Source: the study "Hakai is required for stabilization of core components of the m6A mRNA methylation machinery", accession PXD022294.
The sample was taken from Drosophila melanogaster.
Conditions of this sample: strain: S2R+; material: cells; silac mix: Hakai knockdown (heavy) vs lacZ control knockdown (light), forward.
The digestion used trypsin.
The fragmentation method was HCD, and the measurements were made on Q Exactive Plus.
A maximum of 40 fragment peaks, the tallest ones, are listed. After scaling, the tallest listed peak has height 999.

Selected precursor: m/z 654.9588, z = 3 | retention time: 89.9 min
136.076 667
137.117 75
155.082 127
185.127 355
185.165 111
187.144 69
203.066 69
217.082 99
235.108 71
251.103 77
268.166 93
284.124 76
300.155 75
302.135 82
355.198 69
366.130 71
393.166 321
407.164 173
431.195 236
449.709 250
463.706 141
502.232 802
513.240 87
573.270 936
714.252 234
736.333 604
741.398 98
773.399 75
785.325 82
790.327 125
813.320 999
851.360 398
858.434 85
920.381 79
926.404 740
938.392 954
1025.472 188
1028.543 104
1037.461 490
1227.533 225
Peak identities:
m/z 185.13: y1
m/z 300.16: y2
m/z 431.20: y3
m/z 502.23: y4
m/z 573.27: y5
m/z 736.33: y6
m/z 851.36: y7
m/z 938.39: y8
m/z 1037.46: y9
m/z 217.08: b2
m/z 714.25: b6
m/z 813.32: b7
m/z 407.16: b7++
m/z 926.40: b8
m/z 463.71: b8++
m/z 1025.47: b9
m/z 513.24: b9++
m/z 1227.53: b11
m/z 920.38: y8-H2O
m/z 785.33: a7
m/z 203.07: SD internal
m/z 235.11: YA internal
m/z 284.12: VSD-H2O internal
m/z 302.14: VSD internal
m/z 366.13: SDY internal
m/z 136.08: Y immonium
First choice: TDMDHNVIVSDYAAMDR[+10.0083] [99%]
PTMs: a heavy SILAC label on R17 | Calculated monoisotopic mass: 1961.8487 Da | Precursor error: +3.0 ppm | Matched intensity: 84% | Bonds covered: 12 of 16 | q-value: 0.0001 | Protein match: T-complex protein 1 subunit delta (CCT4, Q9VK69) | Protein positions: 252-268 | Species: Drosophila melanogaster | Observed mass: 1961.855 Da | Residues the ladder does not order: T1-D2, M3-N6